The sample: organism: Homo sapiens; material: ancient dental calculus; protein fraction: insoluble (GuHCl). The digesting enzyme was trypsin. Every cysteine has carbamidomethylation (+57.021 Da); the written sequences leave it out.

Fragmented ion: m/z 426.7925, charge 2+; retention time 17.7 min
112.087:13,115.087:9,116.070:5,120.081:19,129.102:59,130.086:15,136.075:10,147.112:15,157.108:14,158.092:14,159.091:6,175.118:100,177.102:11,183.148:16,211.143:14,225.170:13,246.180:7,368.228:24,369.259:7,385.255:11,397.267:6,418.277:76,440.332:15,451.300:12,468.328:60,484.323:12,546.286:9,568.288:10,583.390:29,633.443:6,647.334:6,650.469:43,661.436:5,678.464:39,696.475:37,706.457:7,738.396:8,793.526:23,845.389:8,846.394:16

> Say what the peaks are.
imm. R-NH3 112.087, y1-H2O 157.108, y1-NH3 158.092, y1 175.118, PL-CO internal 183.148, PL internal 211.143, y3-NH3 368.228, b3 369.259, y3 385.255, p-NH3++ 418.277, a4 440.332, b4-NH3 451.300, b4 468.328, y4 484.323, y5 583.390, a6 650.469, b6-NH3 661.436, b6 678.464, y6 696.475

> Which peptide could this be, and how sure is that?
RLVVPLR
Confidence: confident

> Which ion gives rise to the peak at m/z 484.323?
m/z 484.323 is labelled y4, which refers to the last 4 residues (VPLR), charge 1+.

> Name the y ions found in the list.
y1, y3, y4, y5 and y6.

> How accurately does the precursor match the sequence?
theoretical_mz=426.7925; error=-0.1 ppm.

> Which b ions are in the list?
b3, b4 and b6.